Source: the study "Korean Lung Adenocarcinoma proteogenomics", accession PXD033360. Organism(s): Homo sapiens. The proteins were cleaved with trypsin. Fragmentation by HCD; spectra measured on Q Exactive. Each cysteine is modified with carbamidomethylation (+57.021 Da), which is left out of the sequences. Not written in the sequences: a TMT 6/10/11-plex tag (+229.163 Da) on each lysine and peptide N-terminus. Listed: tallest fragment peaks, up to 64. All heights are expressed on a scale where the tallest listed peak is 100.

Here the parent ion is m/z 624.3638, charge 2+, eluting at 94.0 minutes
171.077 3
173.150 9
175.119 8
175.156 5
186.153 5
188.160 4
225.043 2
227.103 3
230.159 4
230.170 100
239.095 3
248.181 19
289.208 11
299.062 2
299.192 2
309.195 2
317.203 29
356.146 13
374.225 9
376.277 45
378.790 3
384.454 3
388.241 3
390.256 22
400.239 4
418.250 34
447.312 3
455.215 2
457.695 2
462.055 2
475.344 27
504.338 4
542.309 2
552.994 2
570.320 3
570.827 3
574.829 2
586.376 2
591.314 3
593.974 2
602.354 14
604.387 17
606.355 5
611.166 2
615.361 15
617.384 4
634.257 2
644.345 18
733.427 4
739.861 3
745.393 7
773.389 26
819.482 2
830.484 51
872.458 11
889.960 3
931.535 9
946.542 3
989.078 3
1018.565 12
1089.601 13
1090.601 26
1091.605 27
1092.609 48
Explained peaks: 227.103 = PE internal, 230.170 = tag ion, 289.208 = a1, 317.203 = b1, 356.146 = PEE internal, 376.277 = y1, 390.256 = a2, 400.239 = b2-18, 418.250 = b2, 455.215 = PEEV internal, 475.344 = y2, 586.376 = y3-18, 604.387 = y3, 615.361 = parent-18^2, 644.345 = b4, 733.427 = y4, 745.393 = a5, 773.389 = b5, 830.484 = y5, 872.458 = b6, 931.535 = y6
Call: STPEEVK
Estimated confidence: 99%
PTMs: only the fixed ones; Calculated monoisotopic mass: 1246.7175 Da; Mass error: -3.5 ppm; Matched intensity: 61%; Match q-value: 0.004; Protein match: Cofilin-1 (CFL1, P23528); Location: 24-30; Precursor neutral mass: 1246.713 Da; Cleavage: one end was not made by the enzyme